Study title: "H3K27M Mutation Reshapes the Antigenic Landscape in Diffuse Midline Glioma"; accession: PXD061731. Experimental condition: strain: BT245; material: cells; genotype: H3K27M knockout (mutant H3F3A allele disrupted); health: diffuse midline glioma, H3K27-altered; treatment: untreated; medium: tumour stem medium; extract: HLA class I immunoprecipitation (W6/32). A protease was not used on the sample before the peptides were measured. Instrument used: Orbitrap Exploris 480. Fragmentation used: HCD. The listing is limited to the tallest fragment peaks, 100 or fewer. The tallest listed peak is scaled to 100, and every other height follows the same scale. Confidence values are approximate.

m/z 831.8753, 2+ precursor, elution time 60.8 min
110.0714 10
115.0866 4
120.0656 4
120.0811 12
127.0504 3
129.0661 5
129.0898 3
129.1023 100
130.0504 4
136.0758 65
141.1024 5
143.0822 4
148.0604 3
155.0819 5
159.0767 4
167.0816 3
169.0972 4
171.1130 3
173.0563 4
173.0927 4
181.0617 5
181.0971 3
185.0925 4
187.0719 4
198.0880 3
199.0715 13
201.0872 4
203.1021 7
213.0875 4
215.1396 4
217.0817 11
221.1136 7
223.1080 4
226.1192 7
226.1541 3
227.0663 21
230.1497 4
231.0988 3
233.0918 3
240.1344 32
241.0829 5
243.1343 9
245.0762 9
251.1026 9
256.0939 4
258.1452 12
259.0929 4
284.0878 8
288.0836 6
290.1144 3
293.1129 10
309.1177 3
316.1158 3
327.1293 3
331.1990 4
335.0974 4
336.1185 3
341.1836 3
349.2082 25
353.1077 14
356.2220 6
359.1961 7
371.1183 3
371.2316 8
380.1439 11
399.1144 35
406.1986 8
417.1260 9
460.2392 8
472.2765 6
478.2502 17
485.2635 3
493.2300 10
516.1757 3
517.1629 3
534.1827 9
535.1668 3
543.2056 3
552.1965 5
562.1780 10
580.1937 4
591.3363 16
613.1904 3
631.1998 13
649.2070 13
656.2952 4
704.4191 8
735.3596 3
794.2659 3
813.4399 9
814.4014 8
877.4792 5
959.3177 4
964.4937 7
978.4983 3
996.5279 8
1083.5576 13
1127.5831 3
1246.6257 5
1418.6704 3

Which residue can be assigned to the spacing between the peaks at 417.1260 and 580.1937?
Peak-to-peak difference 163.0677; matches tyrosine (Y), residue mass 163.0633.

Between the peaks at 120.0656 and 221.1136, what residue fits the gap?
The observed gap, 101.0480, agrees with the residue mass of threonine (T), 101.0477.

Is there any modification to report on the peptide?
No, none to report.

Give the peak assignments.
120.0656: y1, 136.0758: immonium Y, 203.1021: y2-H2O, 217.0817: a2, 221.1136: y2, 227.0663: b2-H2O, 245.0762: b2, 284.0878: b3-H2O, 288.0836: DGD internal, 331.1990: y3-H2O, 336.1185: GDY internal, 349.2082: y3, 371.2316: IEK internal, 380.1439: SYE internal, 399.1144: b4-H2O, 406.1986: YEI internal, 417.1260: b4, 460.2392: y4-H2O, 472.2765: IEKT internal, 478.2502: y4, 485.2635: EIIE internal, 493.2300: SYEI internal, 543.2056: YSYE internal, 552.1965: a5, 562.1780: b5-H2O, 580.1937: b5, 591.3363: y5, 649.2070: b6-H2O, 704.4191: y6, 996.5279: y8, 1083.5576: y9, 1246.6257: y10, 1418.6704: y12

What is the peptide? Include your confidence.
EDGDYSYEIIEKTT 99%

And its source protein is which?
Microtubule-associated protein 1B (MAP1B, P46821), residues 1934 to 1947.